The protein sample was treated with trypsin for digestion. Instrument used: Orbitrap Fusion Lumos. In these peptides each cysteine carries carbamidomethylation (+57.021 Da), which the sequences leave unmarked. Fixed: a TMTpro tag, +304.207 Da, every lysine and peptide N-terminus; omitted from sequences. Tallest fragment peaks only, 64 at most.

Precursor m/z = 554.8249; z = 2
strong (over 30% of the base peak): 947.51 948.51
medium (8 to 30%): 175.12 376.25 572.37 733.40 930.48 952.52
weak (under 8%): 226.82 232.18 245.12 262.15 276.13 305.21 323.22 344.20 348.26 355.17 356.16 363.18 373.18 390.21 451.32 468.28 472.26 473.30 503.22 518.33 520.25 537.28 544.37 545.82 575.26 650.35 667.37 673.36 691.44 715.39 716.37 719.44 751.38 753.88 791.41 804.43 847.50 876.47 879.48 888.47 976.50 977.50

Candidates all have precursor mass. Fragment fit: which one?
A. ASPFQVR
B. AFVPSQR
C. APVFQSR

C: APVFQSR. Matching the b and y ions to the spectrum gives 3 for A, 5 for B and 10 for C.

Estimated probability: 99%
Fragment assignments: {"y1": 175.12, "y2": 262.15, "y3": 390.21, "y4": 537.28, "y6": 733.40, "b1": 376.25, "b2": 473.30, "b3": 572.37, "b4": 719.44, "b5": 847.50, "y2-NH3": 245.12, "y3-NH3": 373.18, "y4-NH3": 520.25, "y6-H2O": 715.39, "y6-NH3": 716.37, "a1": 348.26, "a3": 544.37, "a4": 691.44, "precursor-H2O 2+": 545.82, "internal-PVF": 344.20, "internal-PVFQ": 472.26, "cleaved tag": 305.21}